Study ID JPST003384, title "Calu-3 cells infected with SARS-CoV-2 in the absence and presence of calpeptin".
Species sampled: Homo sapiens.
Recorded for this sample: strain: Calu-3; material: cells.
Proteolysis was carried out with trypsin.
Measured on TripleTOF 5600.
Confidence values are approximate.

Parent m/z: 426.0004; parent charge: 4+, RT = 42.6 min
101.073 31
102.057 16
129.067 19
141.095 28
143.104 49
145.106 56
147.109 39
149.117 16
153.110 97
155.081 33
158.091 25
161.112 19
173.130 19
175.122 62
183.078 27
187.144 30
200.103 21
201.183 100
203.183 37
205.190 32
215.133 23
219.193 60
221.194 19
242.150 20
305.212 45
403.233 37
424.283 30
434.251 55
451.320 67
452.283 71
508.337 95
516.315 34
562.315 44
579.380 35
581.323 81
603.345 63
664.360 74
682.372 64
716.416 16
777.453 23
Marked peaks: 305.21 -> whole tag, 424.28 -> a1, 451.32 -> y1, 452.28 -> b1, 508.34 -> y2, 579.38 -> y3, 581.32 -> b2, 664.36 -> b3-H2O, 682.37 -> b3, 777.45 -> b4-H2O
Best match: [+304.2054]-FETLQAQAGK[+304.2054] (confident, 99%)
Elemental formula: C62[13C]14H125N19[15N]2O22
Precursor error: +0.4 ppm
Share of listed intensity explained: 34%
Protein's organism: Homo sapiens
Neutral mass: 1699.972 Da